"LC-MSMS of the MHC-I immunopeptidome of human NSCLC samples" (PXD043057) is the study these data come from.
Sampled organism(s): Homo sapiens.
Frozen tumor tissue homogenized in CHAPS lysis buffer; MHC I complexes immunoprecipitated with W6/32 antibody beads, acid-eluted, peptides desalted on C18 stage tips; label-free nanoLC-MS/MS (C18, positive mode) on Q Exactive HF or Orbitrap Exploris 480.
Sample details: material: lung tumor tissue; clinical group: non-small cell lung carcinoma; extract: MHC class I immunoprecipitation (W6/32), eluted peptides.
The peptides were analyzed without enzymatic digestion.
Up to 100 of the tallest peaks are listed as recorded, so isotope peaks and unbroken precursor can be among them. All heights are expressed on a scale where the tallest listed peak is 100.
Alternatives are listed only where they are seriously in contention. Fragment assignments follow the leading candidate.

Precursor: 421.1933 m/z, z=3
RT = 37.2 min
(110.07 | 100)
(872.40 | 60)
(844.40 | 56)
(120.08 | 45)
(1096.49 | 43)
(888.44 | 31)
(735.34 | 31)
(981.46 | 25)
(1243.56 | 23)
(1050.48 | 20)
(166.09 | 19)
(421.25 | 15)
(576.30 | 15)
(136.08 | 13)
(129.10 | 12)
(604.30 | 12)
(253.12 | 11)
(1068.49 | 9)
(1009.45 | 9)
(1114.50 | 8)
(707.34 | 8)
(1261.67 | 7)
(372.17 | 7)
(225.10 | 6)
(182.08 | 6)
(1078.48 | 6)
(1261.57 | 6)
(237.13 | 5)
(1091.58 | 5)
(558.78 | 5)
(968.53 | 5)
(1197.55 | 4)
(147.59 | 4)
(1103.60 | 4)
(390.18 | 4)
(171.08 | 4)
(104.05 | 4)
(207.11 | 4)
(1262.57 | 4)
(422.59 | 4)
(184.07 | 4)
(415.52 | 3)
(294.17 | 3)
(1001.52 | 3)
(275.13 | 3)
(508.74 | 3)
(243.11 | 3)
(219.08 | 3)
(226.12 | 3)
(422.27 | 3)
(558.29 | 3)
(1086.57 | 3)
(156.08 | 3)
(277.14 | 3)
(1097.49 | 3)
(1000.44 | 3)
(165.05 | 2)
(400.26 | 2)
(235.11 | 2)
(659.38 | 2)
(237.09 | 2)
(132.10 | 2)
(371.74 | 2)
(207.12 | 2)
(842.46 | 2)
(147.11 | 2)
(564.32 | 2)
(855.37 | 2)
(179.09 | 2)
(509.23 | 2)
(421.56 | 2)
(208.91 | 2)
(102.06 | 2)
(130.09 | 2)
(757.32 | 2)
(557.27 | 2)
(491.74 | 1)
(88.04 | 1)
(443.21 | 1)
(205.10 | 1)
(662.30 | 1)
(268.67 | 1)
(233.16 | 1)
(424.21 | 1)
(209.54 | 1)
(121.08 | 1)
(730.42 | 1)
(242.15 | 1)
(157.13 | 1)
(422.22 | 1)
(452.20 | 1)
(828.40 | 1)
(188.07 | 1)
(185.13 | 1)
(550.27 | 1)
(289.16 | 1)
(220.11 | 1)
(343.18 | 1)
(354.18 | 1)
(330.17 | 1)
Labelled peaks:
* 104.05 = Imm-M
* 110.07 = Imm-H
* 120.08 = Imm-F
* 121.08 = Imm-F isotope
* 136.08 = Imm-Y
* 147.59 = b(2)++
* 166.09 = y(1)+
* 225.10 = internal-HS
* 235.11 = y(2)-H2O+
* 253.12 = y(2)+
* 275.13 = internal-HH
* 277.14 = b(2)-NH3+
* 294.17 = b(2)+
* 372.17 = y(3)-H2O+
* 390.18 = y(3)+
* 424.21 = b(3)-NH3+
* 509.23 = y(4)-H2O+
* 576.30 = a(4)+
* 604.30 = b(4)+
* 707.34 = a(5)+
* 735.34 = b(5)+
* 844.40 = a(6)+
* 855.37 = b(6)-NH3+
* 872.40 = b(6)+
* 981.46 = a(7)+
* 1009.45 = b(7)+
* 1068.49 = a(8)+
* 1078.48 = b(8)-H2O+
* 1096.49 = b(8)+
* 1097.49 = b(8)+ isotope
* 1261.57 = p+
* 1262.57 = p+ isotope
Sequence: HRFYMHHSF (prob. 99%)
Mods: none
Elemental formula: C59H76N18O12S
Mass error: -2.4 ppm
Cleavages seen: 6 of 8
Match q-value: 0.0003
Species: Homo sapiens
Neutral mass: 1260.558 Da
Residues the ladder does not order: H1-R2, F3-Y4